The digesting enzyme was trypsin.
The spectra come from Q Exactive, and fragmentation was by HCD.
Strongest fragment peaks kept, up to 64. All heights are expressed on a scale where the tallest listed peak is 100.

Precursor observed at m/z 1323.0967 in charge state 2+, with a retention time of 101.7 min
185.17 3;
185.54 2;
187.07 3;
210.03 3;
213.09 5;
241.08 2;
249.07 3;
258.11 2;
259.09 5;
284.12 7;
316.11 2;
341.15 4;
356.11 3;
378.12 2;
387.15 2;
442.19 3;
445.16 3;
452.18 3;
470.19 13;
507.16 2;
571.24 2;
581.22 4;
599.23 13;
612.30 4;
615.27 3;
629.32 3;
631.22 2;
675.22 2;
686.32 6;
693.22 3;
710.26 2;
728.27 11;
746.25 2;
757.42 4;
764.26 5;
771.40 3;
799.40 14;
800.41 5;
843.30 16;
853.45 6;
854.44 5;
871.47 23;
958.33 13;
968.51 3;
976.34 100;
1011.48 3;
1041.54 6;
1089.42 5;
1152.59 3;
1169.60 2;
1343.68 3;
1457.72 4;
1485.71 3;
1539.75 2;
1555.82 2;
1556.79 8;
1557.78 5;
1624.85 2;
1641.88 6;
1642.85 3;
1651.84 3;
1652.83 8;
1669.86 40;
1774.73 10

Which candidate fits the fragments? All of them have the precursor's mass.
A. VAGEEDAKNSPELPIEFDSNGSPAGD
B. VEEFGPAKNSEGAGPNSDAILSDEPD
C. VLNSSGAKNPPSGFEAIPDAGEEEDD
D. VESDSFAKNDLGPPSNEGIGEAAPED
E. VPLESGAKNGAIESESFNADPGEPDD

It's C: VLNSSGAKNPPSGFEAIPDAGEEEDD.

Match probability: 0.99
Fragment assignments: 185.17 [a2] | 187.07 [internal DA] | 213.09 [internal PD] | 241.08 [internal EE-H2O] | 249.07 [y2] | 258.11 [internal AGE] | 259.09 [internal EE] | 284.12 [internal PDA] | 316.11 [internal GEE] | 341.15 [internal PDAG] | 378.12 [y3] | 387.15 [internal AGEE] | 445.16 [internal GEEE] | 470.19 [internal PDAGE] | 507.16 [y4] | 599.23 [internal PDAGEE] | 612.30 [b7-NH3] | 615.27 [internal PPSGFE] | 629.32 [b7] | 675.22 [y6-H2O] | 693.22 [y6] | 746.25 [y7-H2O] | 757.42 [b8] | 764.26 [y7] | 853.45 [b9-H2O] | 854.44 [b9-NH3] | 871.47 [b9] | 958.33 [y9-H2O] | 968.51 [b10] | 976.34 [y9] | 1089.42 [y10] | 1152.59 [b12] | 1485.71 [b15] | 1539.75 [b16-NH3] | 1556.79 [b16] | 1651.84 [b17-H2O] | 1652.83 [b17-NH3] | 1669.86 [b17] | 1774.73 [y17]